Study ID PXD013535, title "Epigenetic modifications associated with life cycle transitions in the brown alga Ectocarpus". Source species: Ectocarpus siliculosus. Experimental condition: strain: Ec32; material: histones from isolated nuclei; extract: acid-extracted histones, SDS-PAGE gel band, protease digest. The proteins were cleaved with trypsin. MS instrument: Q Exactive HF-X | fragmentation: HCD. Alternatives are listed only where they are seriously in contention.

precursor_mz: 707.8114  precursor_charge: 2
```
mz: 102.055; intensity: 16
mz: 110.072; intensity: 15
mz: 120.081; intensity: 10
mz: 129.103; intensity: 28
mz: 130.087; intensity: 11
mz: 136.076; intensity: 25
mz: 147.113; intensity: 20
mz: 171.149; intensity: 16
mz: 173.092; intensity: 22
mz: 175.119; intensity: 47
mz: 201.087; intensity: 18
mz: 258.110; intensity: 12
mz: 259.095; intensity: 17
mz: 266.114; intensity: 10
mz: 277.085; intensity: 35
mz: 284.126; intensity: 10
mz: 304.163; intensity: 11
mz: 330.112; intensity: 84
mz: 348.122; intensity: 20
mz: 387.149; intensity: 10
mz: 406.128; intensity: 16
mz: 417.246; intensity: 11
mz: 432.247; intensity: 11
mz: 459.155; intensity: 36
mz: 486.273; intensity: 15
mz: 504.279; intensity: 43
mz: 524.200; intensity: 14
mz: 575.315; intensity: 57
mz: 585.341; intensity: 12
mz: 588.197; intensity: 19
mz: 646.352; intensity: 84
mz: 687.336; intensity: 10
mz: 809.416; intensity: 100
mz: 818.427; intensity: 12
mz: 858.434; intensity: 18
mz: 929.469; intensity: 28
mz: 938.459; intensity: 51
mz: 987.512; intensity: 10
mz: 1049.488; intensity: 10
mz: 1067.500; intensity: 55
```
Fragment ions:
m/z 102.055: a1
m/z 136.076: Imm-Y
m/z 173.092: a2
m/z 175.119: y1
m/z 201.087: b2
m/z 277.085: int(M(ox)E)
m/z 284.126: b3-CH4SO
m/z 304.163: y2
m/z 330.112: b3-H2O
m/z 348.122: b3
m/z 406.128: int(M(ox)EE)
m/z 417.246: y3
m/z 459.155: b4-H2O
m/z 504.279: y4
m/z 575.315: y5
m/z 588.197: b5-H2O
m/z 646.352: y6
m/z 809.416: y7
m/z 938.459: y8
m/z 1049.488: y9-H2O
m/z 1067.500: y9
Candidates:
#1 EAM(ox)EEYAASLER - high
Modified residues: oxidation on M3 | Molecular formula: C58H91N15O24S | Monoisotopic mass: 1413.6082 Da | Matched intensity: 73% | Bonds covered: 10 of 11 | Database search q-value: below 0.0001 | Taxon: Ectocarpus siliculosus